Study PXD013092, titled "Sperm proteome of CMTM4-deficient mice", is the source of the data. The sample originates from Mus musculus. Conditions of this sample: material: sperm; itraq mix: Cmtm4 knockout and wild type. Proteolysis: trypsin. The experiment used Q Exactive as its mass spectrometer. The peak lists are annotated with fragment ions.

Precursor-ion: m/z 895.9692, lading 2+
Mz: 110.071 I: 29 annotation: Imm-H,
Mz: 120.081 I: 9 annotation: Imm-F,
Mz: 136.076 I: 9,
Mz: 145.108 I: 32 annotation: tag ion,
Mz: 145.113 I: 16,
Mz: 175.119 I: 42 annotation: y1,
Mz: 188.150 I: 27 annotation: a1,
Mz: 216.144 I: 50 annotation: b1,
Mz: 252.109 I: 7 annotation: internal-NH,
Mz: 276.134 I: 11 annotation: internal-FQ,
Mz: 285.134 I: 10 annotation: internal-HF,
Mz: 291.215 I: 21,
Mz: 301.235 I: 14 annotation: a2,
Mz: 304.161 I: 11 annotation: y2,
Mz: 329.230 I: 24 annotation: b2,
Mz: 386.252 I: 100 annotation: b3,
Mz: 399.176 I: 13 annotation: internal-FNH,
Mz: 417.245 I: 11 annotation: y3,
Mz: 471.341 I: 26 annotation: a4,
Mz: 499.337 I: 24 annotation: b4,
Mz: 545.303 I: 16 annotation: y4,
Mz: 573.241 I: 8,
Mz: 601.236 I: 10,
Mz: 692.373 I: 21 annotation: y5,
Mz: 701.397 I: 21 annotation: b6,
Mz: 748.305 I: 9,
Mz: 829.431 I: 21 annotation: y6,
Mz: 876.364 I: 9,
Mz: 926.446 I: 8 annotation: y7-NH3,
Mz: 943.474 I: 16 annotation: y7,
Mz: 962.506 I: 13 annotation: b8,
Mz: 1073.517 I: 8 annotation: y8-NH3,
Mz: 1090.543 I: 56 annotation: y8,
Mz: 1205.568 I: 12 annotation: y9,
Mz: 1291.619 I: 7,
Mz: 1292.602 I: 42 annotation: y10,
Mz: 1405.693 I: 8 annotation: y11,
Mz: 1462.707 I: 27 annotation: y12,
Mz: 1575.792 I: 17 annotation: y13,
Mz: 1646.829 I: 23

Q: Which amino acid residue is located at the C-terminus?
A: Arginine, symbol R.

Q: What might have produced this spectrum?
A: (itraq4)-ALGISN(deam)FNHFQIER
ID confidence: secure